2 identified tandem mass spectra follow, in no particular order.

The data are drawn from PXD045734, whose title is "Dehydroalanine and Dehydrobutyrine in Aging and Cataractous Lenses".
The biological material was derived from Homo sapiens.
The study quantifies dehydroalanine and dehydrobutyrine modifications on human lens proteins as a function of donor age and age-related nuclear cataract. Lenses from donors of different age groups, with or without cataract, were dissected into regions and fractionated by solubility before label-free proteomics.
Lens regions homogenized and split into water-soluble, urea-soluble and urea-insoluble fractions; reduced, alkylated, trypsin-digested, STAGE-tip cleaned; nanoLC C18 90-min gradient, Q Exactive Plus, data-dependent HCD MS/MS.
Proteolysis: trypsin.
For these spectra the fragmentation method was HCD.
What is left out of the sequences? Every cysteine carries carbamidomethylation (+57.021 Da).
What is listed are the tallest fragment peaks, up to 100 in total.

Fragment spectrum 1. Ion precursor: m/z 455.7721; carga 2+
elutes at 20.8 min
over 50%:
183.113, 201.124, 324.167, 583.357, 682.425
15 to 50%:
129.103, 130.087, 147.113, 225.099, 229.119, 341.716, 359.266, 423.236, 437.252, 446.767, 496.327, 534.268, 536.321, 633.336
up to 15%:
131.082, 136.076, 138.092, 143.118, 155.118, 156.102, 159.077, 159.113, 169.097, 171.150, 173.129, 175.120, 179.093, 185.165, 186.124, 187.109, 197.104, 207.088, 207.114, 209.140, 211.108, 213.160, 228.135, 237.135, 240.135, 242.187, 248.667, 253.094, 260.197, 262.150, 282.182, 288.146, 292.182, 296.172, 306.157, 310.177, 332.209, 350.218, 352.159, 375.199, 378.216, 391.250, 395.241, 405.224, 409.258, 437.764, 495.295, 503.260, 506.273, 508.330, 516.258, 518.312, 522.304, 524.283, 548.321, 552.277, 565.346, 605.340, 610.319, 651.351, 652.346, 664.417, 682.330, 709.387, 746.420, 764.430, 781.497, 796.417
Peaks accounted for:
* 147.113 = y1 +K
* 260.197 = y2 +I
* 359.266 = y3 +V
* 496.327 = y4 +H
* 248.667 = y4^2
* 583.357 = y5 +S
* 292.182 = y5^2
* 682.425 = y6 +V
* 341.716 = y6^2
* 781.497 = y7 +V
* 391.250 = y7^2
* 229.119 = b2 +EV
* 552.277 = b5 +VSH
* 651.351 = b6 +V
* 764.430 = b7 +I
* 129.103 = y1-H2O
* 130.087 = y1-NH3
* 242.187 = y2-H2O
* 565.346 = y5-H2O
* 664.417 = y6-H2O
* 211.108 = b2-H2O
* 310.177 = b3-H2O
* 534.268 = b5-H2O
* 633.336 = b6-H2O
* 746.420 = b7-H2O
* 201.124 = a2
* 524.283 = a5
* 446.767 = prec-H2O^2
* 159.113 = VS-CO internal
* 169.097 = VS-H2O internal
* 185.165 = VI-CO internal
* 187.109 = VS internal
* 197.104 = SH-CO internal
* 207.088 = SH-H2O internal
* 209.140 = HV-CO internal
* 213.160 = VI internal
* 225.099 = SH internal
* 237.135 = HV internal
* 306.157 = VSH-H2O internal
* 324.167 = VSH internal
* 350.218 = HVI internal
* 423.236 = VVSH internal
* 437.252 = SHVI internal
Top hit: EVVSHVIK (0.99)
Monoisotopic mass: 909.5284 Da | Intensity explained: 76%

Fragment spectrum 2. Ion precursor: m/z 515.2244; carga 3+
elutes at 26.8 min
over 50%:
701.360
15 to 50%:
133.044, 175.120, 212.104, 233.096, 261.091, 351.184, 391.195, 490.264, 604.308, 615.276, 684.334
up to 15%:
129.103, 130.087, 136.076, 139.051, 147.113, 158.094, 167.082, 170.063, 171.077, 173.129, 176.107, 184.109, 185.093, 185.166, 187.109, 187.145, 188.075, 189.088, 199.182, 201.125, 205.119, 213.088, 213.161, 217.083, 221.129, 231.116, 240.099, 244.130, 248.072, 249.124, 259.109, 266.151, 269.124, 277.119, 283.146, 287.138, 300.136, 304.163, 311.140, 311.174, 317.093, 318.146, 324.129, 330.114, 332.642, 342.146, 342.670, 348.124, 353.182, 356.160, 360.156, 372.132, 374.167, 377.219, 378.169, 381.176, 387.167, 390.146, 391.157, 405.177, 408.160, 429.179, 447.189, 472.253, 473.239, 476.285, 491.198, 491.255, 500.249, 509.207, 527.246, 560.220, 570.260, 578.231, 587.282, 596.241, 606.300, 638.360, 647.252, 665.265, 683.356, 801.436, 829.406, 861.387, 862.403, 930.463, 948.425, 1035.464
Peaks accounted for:
* 175.120 = y1 +R
* 304.163 = y2 +E
* 391.195 = y3 +S
* 490.264 = y4 +V
* 604.308 = y5 +N
* 701.360 = y6 +P
* 351.184 = y6^2
* 861.387 = y7 +C
* 948.425 = y8 +S
* 1035.464 = y9 +S
* 261.091 = b2 +ME
* 408.160 = b3 +F
* 509.207 = b4 +T
* 596.241 = b5 +S
* 158.094 = y1-NH3
* 287.138 = y2-NH3
* 374.167 = y3-NH3
* 472.253 = y4-H2O
* 473.239 = y4-NH3
* 587.282 = y5-NH3
* 683.356 = y6-H2O
* 684.334 = y6-NH3
* 342.670 = y6-NH3^2
* 390.146 = b3-H2O
* 491.198 = b4-H2O
* 578.231 = b5-H2O
* 665.265 = b6-H2O
* 233.096 = a2
* 171.077 = TS-H2O internal
* 184.109 = PN-CO internal
* 187.109 = VS internal
* 189.088 = TS internal
* 212.104 = PN internal
* 217.083 = SE internal
* 221.129 = FT-CO internal
* 231.116 = FT-H2O internal
* 248.072 = SC internal
* 249.124 = FT internal
* 259.109 = EF-H2O internal
* 277.119 = EF internal
* 311.174 = PNV internal
* 360.156 = EFT-H2O internal
* 372.132 = CPN internal
* 378.169 = EFT internal
* 527.246 = PNVSE internal
* 133.044 = C(cam) immonium
Top hit: MEFTSSCPNVSER (0.99)
Monoisotopic mass: 1542.6443 Da | Intensity explained: 73%